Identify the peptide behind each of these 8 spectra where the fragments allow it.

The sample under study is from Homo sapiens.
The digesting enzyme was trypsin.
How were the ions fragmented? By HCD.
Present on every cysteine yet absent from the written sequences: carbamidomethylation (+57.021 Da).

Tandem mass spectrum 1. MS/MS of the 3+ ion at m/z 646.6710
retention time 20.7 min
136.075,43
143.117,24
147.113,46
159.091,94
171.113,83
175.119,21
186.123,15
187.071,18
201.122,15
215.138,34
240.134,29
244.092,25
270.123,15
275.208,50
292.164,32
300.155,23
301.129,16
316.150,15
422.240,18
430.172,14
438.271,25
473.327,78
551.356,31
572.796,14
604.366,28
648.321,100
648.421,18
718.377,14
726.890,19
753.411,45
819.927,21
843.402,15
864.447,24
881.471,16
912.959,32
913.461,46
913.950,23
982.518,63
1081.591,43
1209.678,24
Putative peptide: LGEWNEKVTQSDLYKK
Probability correct: 99%
Explained intensity: 69%
Cleavages seen: 13 of 15
Explained peaks:
136.075: immonium Y
143.117: a2
147.113: y1
159.091: immonium W
171.113: b2
187.071: internal GE
201.122: internal VT
244.092: internal NE
275.208: y2
292.164: internal YK
300.155: b3
301.129: internal WN
316.150: internal SDL
430.172: internal EWN
438.271: y3
551.356: y4
718.377: y12-NH3++
726.890: y12++
753.411: y6
819.927: y13++
864.447: y7-NH3
881.471: y7
912.959: y15++
913.461: y15++ 13C
982.518: y8
1081.591: y9
1209.678: y10

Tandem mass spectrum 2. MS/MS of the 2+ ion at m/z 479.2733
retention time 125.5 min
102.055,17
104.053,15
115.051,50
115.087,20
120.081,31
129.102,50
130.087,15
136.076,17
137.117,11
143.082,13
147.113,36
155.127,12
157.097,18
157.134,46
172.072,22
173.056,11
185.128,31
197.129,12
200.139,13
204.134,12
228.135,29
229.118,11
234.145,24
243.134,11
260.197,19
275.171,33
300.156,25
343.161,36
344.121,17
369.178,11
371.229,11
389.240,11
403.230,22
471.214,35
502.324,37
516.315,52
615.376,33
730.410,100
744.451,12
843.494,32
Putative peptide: [Carbamyl]-ALDVIQAGK
Probability correct: 99%
Explained intensity: 52%
Cleavages seen: 8 of 8
Explained peaks:
115.051: b1
129.102: y1-H2O
130.087: y1-NH3
147.113: y1
200.139: a2
204.134: y2
228.135: b2
229.118: internal LD
275.171: y3
343.161: b3
403.230: y4
516.315: y5
615.376: y6
730.410: y7
843.494: y8

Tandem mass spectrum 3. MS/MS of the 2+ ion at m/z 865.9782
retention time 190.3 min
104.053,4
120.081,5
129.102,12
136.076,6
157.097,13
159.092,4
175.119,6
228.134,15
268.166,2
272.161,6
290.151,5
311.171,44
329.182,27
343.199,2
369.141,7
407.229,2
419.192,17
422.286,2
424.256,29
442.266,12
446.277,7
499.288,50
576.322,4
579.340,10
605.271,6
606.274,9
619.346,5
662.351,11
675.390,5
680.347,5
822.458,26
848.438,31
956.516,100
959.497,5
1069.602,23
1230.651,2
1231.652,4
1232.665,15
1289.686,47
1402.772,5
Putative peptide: [Carbamyl]-IATLGYLPTQQDVLR
Probability correct: 99%
Explained intensity: 71%
Cleavages seen: 8 of 14
Explained peaks:
129.102: a1
136.076: immonium Y
157.097: b1
175.119: y1
228.134: b2
272.161: internal TLG
311.171: b3-H2O
329.182: b3
343.199: internal ATLG
424.256: b4-H2O
442.266: b4
499.288: b5
662.351: b6
956.516: y8
1069.602: y9
1232.665: y10
1289.686: y11
1402.772: y12

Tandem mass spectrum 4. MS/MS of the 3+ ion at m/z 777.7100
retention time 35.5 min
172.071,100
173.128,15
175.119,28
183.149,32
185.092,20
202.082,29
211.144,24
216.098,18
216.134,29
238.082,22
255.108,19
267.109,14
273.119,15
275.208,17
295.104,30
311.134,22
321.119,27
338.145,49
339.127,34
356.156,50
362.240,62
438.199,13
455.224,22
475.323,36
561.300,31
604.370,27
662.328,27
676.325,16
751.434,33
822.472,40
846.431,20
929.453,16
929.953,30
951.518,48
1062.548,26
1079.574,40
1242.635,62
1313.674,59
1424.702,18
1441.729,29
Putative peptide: [Carbamyl]-QTTVSN[Deamidated]SQQAYQEAFEISKK
Probability correct: 45%
Lower-ranked matches: [Carbamyl]-QTTVSNSQQAYQEAFEISKK with an M+1 precursor 40%; [Carbamyl]-QTTVSNSQ[Deamidated]QAYQEAFEISKK 10%
Explained peaks (top candidate):
172.071: b1
216.098: internal SQ
216.134: internal SK
255.108: b2-H2O
273.119: b2
275.208: y2
356.156: b3-H2O
362.240: y3
455.224: b4-H2O
475.323: y4
604.370: y5
751.434: y6
822.472: y7
929.953: y16++
951.518: y8
1062.548: y9-NH3
1079.574: y9
1242.635: y10
1313.674: y11
1424.702: y12-NH3
1441.729: y12

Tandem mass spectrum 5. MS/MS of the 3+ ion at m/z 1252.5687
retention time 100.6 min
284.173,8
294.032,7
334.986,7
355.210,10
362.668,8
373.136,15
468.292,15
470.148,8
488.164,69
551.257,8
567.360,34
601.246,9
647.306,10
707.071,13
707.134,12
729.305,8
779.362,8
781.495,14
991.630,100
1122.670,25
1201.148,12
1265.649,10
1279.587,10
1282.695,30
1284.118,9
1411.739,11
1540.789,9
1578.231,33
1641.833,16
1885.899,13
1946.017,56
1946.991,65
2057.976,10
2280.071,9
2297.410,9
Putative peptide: NEEDIGAGDQGLMFGYATDETEECMPLTIVLAHK with an M+1 precursor
Probability correct: 80%
Lower-ranked matches: NEEDIGAGDQ[Deamidated]GLMFGYATDETEECMPLTIVLAHK 10%
Either deamidation, or the instrument picked a heavier isotope.
Explained peaks (top candidate):
284.173: y2
355.210: y3
373.136: b3
468.292: y4
470.148: b4-H2O
488.164: b4
567.360: y5
601.246: b5
729.305: b7
781.495: y7
991.630: y9
1122.670: y10
1282.695: y11
1411.739: y12
1540.789: y13
1641.833: y14
1885.899: y16
2057.976: y18

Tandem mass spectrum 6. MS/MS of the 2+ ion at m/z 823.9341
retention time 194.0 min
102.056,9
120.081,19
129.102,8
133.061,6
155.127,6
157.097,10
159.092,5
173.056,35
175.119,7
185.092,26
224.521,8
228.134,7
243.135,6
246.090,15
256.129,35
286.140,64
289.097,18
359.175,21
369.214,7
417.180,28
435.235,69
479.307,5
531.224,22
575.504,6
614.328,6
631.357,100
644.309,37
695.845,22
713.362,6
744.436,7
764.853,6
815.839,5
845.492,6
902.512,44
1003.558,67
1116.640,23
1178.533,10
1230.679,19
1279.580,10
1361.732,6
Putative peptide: [Carbamyl]-ELMNLTGTIPVPYR
Probability correct: 99%
Explained intensity: 73%
Cleavages seen: 11 of 13
Explained peaks:
102.056: immonium E
173.056: b1
175.119: y1
228.134: internal NL
246.090: internal MN
286.140: b2
359.175: internal LMN
369.214: internal GTIP
417.180: b3
435.235: y3
531.224: b4
614.328: y5-NH3
631.357: y5
644.309: b5
744.436: y6
845.492: y7
902.512: y8
1003.558: y9
1116.640: y10
1230.679: y11
1361.732: y12

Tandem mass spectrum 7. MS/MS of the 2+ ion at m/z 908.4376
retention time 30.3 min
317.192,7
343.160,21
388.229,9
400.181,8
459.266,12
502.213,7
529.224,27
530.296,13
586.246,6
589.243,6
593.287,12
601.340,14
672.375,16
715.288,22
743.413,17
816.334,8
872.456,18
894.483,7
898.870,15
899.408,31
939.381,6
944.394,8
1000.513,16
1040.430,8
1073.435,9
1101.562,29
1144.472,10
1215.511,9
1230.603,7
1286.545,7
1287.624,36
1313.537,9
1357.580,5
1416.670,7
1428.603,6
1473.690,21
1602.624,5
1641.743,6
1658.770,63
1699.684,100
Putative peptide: AAAAGEPEPPAASSSFQAR with an M+1 precursor
Probability correct: 50%
Lower-ranked matches: GEAEAARRAAEEAEEAR 10%; [Carbamyl]-MAAAAAAAAEQQSSNGPVK 10%
More than one peptide fits the precursor and some of the fragments.
Explained peaks (top candidate):
899.408: precursor-NH3++
1473.690: y14

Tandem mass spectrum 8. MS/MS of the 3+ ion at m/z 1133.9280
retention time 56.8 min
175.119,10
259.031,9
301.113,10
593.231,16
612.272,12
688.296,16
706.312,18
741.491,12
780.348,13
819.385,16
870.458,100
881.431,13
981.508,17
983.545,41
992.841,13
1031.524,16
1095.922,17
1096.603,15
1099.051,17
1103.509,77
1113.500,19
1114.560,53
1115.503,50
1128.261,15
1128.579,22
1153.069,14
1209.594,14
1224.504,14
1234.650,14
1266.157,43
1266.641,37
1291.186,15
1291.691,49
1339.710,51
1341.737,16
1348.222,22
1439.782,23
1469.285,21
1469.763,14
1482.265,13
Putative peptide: N[Deamidated]GQYELIIQLHEKEQHVQDIIPINSHFR
Probability correct: 80%
Lower-ranked matches: NGQ[Deamidated]YELIIQLHEKEQHVQDIIPINSHFR 5%
Same sequence; the site is what is uncertain.
Explained peaks (top candidate):
175.119: y1
301.113: b3
593.231: b5
688.296: b6-H2O
706.312: b6
819.385: b7
870.458: y7
981.508: b16++
983.545: y8
1128.261: precursor-NH3+++
1234.650: y20++
1291.186: y21++
1339.710: y11